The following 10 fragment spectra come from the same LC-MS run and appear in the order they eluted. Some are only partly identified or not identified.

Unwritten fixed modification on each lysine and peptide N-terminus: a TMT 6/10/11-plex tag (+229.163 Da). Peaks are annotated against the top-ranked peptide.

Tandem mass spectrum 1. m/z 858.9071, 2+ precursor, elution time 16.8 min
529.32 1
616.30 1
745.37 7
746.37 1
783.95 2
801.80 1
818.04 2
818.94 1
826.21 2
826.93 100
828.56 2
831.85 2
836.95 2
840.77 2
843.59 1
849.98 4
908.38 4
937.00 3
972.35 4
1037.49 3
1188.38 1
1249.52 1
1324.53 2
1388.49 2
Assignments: y7 (972.35), b5 (745.37), b6 (908.38), b7 (1037.49), precursor-18^2+ (849.98), b5 M+1 (746.37)
Peptide: VAETDYEM[Oxidation]ETQR (probable)
Protein: Neurofibromin (NF1, P21359)
Residues: 2572-2583
Organism: Homo sapiens
Order not shown by the fragments: V1-D5, M8-R12

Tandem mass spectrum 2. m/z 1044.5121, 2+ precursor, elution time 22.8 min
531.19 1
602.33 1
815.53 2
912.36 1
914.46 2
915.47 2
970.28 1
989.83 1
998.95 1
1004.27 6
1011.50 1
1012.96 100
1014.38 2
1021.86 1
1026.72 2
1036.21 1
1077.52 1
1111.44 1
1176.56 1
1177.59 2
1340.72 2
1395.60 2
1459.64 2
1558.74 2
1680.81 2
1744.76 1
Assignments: y7 (912.36), b7 (815.53), b8 (914.46), b9 (1077.52), b10 (1176.56)
Peptide: DGEVGGAVYVYM[Oxidation]NQQGR (probable)
Protein: Integrin alpha-6 (ITGA6, P23229)
Residues: 383-399
Organism: Homo sapiens
Order not shown by the fragments: D1-A7, Y11-R17

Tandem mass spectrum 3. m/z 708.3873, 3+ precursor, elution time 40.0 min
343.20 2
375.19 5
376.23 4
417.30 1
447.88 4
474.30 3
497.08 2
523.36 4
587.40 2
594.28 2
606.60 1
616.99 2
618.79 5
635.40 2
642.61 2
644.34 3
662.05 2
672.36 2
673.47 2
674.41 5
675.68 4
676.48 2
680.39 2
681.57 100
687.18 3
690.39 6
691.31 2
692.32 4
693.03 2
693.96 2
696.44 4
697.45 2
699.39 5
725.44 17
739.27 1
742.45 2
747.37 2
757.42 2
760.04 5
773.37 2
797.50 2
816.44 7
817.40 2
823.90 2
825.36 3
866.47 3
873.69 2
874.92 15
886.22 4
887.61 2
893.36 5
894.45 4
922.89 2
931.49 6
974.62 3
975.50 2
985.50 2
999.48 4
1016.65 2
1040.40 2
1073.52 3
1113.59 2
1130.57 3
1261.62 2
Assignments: y3 (375.19), y4 (474.30), y6 (674.41), y8 (887.61), y9 (1016.65), y10 (1130.57), b9^2+ (618.79), b11^2+ (725.44), b13^2+ (825.36), b14^2+ (874.92), b15^2+ (931.49), b13-18^2+ (816.44)
Peptide: AFVEAM[Oxidation]VNENVSLVISR (probable)
Protein: COP9 signalosome complex subunit 4 (COPS4, Q9BT78)
Residues: 47-63
Organism: Homo sapiens
Order not shown by the fragments: A1-V7, N10-V11, S12-L13, S16-R17

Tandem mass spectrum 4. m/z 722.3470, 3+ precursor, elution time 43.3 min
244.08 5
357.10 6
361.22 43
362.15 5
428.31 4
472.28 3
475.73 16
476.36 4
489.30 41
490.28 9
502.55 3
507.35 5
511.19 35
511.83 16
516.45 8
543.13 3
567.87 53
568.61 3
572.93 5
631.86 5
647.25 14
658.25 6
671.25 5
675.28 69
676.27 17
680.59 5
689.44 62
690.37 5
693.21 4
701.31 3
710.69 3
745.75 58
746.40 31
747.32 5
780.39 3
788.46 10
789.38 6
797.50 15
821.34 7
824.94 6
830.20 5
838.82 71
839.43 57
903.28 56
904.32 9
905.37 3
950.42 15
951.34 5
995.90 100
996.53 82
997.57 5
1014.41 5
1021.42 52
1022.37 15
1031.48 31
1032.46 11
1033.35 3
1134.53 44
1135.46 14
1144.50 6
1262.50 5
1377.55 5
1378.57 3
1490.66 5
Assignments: y5 (675.28), y7^2+ (476.36), y8^2+ (511.83), y9^2+ (567.87), b11 (1490.66), b11^2+ (745.75), b15^2+ (995.90), y5 M+1 (676.27)
Peptide: QQEANETLAEM[Oxidation]EEELR (uncertain)

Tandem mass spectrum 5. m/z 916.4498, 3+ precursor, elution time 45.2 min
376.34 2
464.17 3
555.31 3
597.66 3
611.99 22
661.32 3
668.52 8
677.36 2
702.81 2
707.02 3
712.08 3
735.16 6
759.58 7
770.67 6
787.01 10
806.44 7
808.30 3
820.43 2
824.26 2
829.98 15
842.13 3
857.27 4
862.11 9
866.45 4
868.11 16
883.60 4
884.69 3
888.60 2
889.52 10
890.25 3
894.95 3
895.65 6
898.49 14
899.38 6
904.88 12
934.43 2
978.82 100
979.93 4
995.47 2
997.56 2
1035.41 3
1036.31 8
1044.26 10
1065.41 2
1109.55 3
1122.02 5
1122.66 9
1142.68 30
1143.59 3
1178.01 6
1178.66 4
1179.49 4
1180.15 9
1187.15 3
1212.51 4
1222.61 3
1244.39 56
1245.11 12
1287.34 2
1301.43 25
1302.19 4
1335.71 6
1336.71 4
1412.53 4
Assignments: y5 (661.32), y6 (808.30), y8 (1065.41), y9 (1212.51), y11 (1412.53), y11^2+ (707.02), b6 (866.45), b7 (995.47), b8 (1109.55), b9^2+ (611.99), b10 (1335.71), b11^2+ (712.08), b13^2+ (842.13), b16^2+ (1044.26), b19^2+ (1244.39), b20^2+ (1301.43), y14-18^2+ (868.11), b10 M+1 (1336.71)
Peptide: GYVFGLENLISIM[Oxidation]EQM[Oxidation]RDENQ (secure)
Protein: Inositol hexakisphosphate kinase 1 (IP6K1, Q92551)
Residues: 421-441
Organism: Homo sapiens
Order not shown by the fragments: G1-L6, E14-Q15, R17-E19

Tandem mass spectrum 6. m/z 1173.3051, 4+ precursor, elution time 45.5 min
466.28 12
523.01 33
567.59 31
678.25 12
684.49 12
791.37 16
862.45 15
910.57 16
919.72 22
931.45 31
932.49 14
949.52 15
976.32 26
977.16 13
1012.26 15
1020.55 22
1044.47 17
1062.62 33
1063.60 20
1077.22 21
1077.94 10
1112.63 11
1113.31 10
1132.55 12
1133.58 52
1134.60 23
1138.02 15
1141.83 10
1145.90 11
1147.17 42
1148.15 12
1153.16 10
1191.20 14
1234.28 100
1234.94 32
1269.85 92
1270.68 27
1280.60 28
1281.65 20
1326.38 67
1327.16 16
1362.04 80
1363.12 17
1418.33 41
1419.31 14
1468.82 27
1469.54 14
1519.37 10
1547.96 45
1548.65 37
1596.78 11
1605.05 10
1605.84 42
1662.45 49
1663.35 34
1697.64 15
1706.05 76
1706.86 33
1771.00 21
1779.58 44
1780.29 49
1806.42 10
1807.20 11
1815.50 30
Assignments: y15^2+ (910.57), y20^2+ (1234.28), y21^2+ (1269.85), y22^2+ (1326.38), y23^2+ (1362.04), y24^2+ (1418.33), y25^2+ (1468.82), y26^2+ (1519.37), y27^2+ (1547.96), y28^2+ (1605.05), y29^2+ (1662.45), y30^2+ (1706.05), y31^2+ (1779.58), b4 (678.25), b5 (791.37), b6 (862.45), b7 (949.52), b8 (1062.62), b9 (1133.58), b10 (1280.60), b11^2+ (684.49), b13 (1596.78), b19^2+ (1077.22), b20^2+ (1112.63), b7-18 (931.45), b8-18 (1044.47), b21-18^2+ or y18^2+ (1147.17), b7-18 M+1 (932.49), b8 M+1 (1063.60), b9 M+1 (1134.60), b10 M+1 (1281.65)
Peptide: YPTSIASLAFSNDGTTLAIASSYM[Oxidation]YEM[Oxidation]DDTEHPEDGIFIR (probable)
Protein: Mitotic checkpoint protein BUB3 (BUB3, O43684)
Residues: 275-314
Organism: Homo sapiens
Order not shown by the fragments: Y1-S4, S21-Y25, E26-R40

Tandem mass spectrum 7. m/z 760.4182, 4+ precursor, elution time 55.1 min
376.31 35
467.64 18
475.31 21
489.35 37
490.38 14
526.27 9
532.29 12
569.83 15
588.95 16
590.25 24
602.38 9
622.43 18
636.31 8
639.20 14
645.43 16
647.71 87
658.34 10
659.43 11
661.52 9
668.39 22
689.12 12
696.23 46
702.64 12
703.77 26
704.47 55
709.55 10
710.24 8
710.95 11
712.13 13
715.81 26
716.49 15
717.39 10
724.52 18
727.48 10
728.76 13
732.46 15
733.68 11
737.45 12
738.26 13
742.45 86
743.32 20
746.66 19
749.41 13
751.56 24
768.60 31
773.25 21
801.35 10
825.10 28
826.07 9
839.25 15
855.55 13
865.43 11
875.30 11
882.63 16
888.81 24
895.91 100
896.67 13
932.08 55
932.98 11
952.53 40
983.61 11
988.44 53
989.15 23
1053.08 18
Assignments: y1 (376.31), y2 (475.31), y3 (622.43), y10^2+ (696.23), b5 (865.43), b11^2+ (768.60), b12^2+ (825.10), b13^2+ (882.63), b14^2+ (932.08), b15^2+ (988.44), b16^2+ (1053.08), y4-18 (732.46)
Peptide: EVM[Oxidation]FLGELEEILDVIEPSQFVK (probable)
Protein: Serine/threonine-protein phosphatase 2A 56 kDa regulatory subunit epsilon isoform (PPP2R5E, Q16537)
Residues: 318-339
Organism: Homo sapiens
Order not shown by the fragments: E1-L5, G6-I11, P17-Q19

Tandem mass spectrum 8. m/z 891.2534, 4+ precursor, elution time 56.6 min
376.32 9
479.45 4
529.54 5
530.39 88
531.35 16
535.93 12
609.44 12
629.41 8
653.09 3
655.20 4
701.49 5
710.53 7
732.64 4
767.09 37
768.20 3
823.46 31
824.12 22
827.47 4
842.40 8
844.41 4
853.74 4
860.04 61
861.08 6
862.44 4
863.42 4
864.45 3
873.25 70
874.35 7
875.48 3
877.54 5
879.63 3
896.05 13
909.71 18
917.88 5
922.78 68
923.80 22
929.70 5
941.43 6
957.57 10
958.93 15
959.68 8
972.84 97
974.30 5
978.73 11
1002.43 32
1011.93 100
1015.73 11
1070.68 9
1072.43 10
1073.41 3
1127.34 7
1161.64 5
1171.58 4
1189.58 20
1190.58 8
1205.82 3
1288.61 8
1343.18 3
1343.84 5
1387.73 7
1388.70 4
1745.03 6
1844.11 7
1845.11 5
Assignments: y1 (376.32), y3 (530.39), y4 (629.41), y6 (877.54), y14^2+ (860.04), y15^2+ (909.71), y16^2+ (958.93), y17^2+ (1015.73), y18^2+ (1072.43), b6 (844.41), b7 (957.57), b8^2+ (535.93), b9^2+ (609.44), b12^2+ (767.09), b13^2+ (823.46), b14 (1745.03), b14^2+ (873.25), b15 (1844.11), b15^2+ (922.78), b19^2+ (1127.34), b23^2+ (1343.18), a7 (929.70), b8 or b18^2+ (1070.68), y3 M+1 (531.35), b15 M+1 (1845.11)
Peptide: FPLDAAIIFSDILVVPQALGM[Oxidation]EVTM[Oxidation]VPGK (probable)
Protein: Uroporphyrinogen decarboxylase (UROD, P06132)
Residues: 76-104
Organism: Homo sapiens
Order not shown by the fragments: F1-A6, S10-D11, P16-L19, G20-V23, T24-M25, P27-G28

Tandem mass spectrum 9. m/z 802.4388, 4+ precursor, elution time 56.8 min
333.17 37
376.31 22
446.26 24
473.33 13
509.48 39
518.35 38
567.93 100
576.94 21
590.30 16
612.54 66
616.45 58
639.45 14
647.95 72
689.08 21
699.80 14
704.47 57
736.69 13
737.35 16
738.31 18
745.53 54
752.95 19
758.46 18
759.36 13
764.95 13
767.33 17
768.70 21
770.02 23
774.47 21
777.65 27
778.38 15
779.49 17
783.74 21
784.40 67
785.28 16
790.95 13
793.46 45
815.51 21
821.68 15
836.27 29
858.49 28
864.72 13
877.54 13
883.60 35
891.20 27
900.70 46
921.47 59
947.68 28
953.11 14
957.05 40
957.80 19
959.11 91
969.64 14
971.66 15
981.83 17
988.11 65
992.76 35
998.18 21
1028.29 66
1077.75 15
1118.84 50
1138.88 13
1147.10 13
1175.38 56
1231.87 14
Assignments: y3 (333.17), y4 (446.26), y6 (616.45), y7 (745.53), y8 (858.49), y9 (971.66), y14^2+ (778.38), y15^2+ (836.27), y16^2+ (900.70), y17^2+ (957.05), y18^2+ (992.76), y19^2+ (1028.29), y20^2+ (1077.75), b4 (590.30), b5 (737.35), b15^2+ (891.20), b16^2+ (947.68), b17^2+ (998.18), b19^2+ (1118.84), b20^2+ (1175.38), b21^2+ (1231.87)
Peptide: M[Oxidation]AAAFNTTVAALEDELTQLILEGLISAR (secure)
Protein: COP9 signalosome complex subunit 1 (GPS1, Q13098)
Residues: 389-416
Organism: Homo sapiens
Order not shown by the fragments: M1-A4, N6-T8, Q18-L19, G23-L24, S26-R28

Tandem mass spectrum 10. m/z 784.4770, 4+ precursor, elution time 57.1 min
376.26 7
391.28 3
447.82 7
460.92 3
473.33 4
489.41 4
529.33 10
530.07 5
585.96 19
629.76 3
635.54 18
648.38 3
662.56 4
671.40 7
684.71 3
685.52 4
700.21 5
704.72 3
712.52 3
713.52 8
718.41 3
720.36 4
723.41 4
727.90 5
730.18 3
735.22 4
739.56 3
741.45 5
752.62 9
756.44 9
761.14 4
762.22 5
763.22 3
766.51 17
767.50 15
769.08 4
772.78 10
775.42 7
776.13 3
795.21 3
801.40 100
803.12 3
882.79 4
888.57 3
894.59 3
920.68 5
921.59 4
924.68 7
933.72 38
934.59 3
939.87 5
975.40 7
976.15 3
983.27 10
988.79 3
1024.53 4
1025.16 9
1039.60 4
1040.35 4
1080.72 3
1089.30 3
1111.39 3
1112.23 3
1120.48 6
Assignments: y1 (376.26), y2 (489.41), y4 (723.41), y14^2+ (933.72), y15^2+ (983.27), b7 (894.59), b8^2+ (529.33), b9^2+ (585.96), b10^2+ or y3-17 (635.54)
Peptide: AAQPALLYLVPFTLLPLLTM[Oxidation]AYLK (probable)
Protein: Signal peptide peptidase-like 3 (SPPL3, Q8TCT6)
Residues: 338-361
Organism: Homo sapiens
Order not shown by the fragments: A1-L7, P11-M20, A21-Y22

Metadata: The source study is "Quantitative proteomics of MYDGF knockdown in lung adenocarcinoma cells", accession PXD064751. Material from Homo sapiens was analysed. Proteins were subjected to digestion with trypsin. Tandem mass spectra were obtained on Orbitrap Fusion Lumos by means of CID fragmentation. Fragment m/z values are accurate only to about 0.5.